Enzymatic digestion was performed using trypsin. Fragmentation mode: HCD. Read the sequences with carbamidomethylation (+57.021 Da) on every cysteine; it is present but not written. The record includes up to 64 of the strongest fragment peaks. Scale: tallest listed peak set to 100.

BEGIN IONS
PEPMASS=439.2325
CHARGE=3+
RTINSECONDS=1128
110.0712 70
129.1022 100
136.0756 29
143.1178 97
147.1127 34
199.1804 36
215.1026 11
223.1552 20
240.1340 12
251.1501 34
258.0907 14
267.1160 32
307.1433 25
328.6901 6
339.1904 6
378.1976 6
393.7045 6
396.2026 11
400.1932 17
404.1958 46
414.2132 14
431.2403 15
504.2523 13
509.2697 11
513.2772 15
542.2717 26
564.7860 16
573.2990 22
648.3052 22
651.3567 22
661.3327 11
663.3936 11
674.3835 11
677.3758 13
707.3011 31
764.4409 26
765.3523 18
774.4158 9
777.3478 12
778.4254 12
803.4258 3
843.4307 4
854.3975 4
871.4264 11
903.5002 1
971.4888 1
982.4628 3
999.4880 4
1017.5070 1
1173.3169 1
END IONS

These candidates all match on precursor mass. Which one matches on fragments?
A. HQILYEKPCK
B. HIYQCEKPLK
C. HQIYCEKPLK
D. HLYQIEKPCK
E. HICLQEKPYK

D, HLYQIEKPCK. Matches among the b and y ions: 4 for A, 5 for B, 3 for C, 8 for D and 2 for E.

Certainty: 0.99
Labelled peaks:
immonium H: 110.0712
y1-18: 129.1022
immonium Y: 136.0756
y1: 147.1127
a2: 223.1552
b2: 251.1501
y2: 307.1433
b3-18: 396.2026
y3: 404.1958
b3: 414.2132
b4: 542.2717
y5: 661.3327
y6: 774.4158